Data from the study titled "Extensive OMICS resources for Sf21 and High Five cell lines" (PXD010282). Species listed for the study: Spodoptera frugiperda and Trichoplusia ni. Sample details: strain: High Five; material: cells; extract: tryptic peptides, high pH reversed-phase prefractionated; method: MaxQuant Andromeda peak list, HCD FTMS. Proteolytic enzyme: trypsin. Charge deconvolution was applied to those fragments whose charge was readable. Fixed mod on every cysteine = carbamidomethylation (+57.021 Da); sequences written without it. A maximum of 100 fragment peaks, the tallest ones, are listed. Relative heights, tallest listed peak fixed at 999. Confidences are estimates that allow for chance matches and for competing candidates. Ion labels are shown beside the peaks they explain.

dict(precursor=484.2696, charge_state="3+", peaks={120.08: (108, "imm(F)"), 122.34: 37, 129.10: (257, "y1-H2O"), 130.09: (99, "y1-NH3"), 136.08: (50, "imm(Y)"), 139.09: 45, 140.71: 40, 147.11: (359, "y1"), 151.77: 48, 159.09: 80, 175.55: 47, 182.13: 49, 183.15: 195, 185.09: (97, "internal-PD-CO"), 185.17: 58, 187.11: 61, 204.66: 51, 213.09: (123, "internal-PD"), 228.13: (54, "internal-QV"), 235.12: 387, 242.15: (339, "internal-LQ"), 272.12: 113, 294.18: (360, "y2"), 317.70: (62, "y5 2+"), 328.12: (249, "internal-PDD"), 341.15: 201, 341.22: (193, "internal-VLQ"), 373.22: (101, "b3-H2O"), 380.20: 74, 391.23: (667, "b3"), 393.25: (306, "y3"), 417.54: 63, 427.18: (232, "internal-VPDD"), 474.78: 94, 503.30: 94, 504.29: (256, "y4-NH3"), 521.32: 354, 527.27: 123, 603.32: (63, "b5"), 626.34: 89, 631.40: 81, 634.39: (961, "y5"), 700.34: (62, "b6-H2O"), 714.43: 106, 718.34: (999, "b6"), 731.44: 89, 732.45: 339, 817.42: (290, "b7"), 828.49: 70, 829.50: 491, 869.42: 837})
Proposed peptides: {"KYVPDDVLQVFK": 0.99}
Modifications: none
Formula: C69H107N15O19
Calculated monoisotopic mass: 1449.7868 Da
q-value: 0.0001
Taxon: Trichoplusia ni
Residues whose order the peaks leave open: K1-V3, P4-D5, L8-Q9